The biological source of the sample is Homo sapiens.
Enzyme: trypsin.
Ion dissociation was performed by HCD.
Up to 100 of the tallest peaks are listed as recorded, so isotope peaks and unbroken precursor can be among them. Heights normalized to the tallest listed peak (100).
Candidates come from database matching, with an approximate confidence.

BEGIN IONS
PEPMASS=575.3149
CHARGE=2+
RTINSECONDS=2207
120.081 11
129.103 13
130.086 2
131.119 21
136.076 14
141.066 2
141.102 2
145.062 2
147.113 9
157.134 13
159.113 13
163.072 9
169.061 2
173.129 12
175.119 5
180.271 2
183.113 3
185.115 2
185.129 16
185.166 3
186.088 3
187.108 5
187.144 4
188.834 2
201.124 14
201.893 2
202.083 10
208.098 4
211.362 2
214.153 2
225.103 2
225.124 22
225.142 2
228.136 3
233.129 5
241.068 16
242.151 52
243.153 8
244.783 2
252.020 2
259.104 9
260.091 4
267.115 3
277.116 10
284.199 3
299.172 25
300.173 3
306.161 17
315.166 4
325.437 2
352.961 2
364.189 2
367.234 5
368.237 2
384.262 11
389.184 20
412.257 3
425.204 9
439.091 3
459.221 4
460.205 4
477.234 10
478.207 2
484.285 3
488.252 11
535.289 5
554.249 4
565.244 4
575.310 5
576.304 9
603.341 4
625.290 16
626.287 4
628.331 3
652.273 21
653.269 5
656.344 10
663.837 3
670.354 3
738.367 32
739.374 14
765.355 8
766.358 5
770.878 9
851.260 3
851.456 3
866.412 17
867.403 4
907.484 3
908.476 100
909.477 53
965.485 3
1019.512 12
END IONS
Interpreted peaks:
* 147.11 = y1
* 425.20 = y3
* 554.25 = y4
* 625.29 = y5
* 738.37 = y6
* 851.46 = y7
* 908.48 = y8
* 242.15 = b2
* 299.17 = b3
* 412.26 = b4
* 129.10 = y1-H2O
* 130.09 = y1-NH3
* 1019.51 = y9-NH3
* 225.12 = b2-NH3
* 214.15 = a2
* 384.26 = a4
* 575.31 = parent²⁺
* 157.13 = internal-IA-CO
* 185.13 = internal-IA
* 186.09 = internal-QG
* 284.20 = internal-GII
* 477.23 = internal-IAEY
* 136.08 = immonium Y
* 243.15 = b2 iso1
* 300.17 = b3 iso1
* 626.29 = y5 iso1
* 739.37 = y6 iso1
* 909.48 = y8 iso1
What it could be: {"IQGIIAEYN[+0.9840]K": "99%"}
Elemental formula: C52H84N12O17
Precursor mass error: +6.5 ppm
Intensity explained: 55%
Organism: Homo sapiens
Observed mass: 1148.615 Da